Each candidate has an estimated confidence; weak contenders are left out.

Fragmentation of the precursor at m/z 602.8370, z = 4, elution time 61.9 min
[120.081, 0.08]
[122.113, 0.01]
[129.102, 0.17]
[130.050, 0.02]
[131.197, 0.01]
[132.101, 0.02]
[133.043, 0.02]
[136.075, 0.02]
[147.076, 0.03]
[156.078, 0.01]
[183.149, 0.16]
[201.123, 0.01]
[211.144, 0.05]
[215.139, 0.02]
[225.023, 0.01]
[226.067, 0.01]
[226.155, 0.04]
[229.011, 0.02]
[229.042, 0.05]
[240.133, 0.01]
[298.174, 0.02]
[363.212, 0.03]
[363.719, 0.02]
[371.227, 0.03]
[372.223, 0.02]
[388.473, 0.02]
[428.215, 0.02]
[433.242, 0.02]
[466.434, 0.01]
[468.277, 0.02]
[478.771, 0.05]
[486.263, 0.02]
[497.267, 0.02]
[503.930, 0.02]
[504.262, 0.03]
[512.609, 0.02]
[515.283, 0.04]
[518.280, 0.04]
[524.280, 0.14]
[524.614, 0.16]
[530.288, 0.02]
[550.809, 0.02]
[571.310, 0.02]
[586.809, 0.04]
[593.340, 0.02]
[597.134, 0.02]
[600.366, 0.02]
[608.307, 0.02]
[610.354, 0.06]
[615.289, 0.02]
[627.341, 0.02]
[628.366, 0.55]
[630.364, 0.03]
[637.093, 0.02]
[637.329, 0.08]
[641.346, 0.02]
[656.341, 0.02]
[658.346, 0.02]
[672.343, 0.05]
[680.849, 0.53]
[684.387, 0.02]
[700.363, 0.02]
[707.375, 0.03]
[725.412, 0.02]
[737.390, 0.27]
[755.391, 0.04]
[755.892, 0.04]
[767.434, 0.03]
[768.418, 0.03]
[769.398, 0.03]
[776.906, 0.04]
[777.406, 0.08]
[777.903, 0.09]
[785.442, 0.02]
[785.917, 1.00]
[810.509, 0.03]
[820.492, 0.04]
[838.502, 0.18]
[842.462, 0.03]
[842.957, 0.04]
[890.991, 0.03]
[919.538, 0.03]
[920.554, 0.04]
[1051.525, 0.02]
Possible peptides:
1) KELGSLPLPLSTSEQRQQRLQ	0.99
Modified residues: none | Formula: C103H178N32O34 | Monoisotopic mass: 2407.3183 Da | Mass error: +0.2 ppm | Bond coverage: 11 of 20 | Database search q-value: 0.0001 | Protein: Syntaxin-12 (STX12, Q86Y82) | Species: Homo sapiens
Fragment ions:
130.050  y1-NH3
147.076  y1
183.149  internal-LP-CO
201.123  internal-SL
211.144  internal-LP
240.133  b2-H2O
298.174  internal-SLP
363.212  b7++
371.227  b3
468.277  b9++
478.771  y7++
497.267  b5-H2O
515.283  b5
524.280  y13+++
524.614  y13+++ isotope
586.809  y9++
610.354  b6-H2O
628.366  b6
637.329  y10++
680.849  y11++
725.412  b7
737.390  y12++
776.906  y13-H2O++
777.406  y13-NH3++
777.903  y13-NH3++ isotope
785.917  y13++
810.509  a8
820.492  b8-H2O
838.502  b8
842.462  y14++
842.957  y14++ isotope
890.991  y15++

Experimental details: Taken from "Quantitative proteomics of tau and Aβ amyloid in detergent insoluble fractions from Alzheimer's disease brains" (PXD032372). Sample: Homo sapiens. The proteins were cleaved with Lys-N. Spectra from Orbitrap Eclipse, fragmentation method HCD.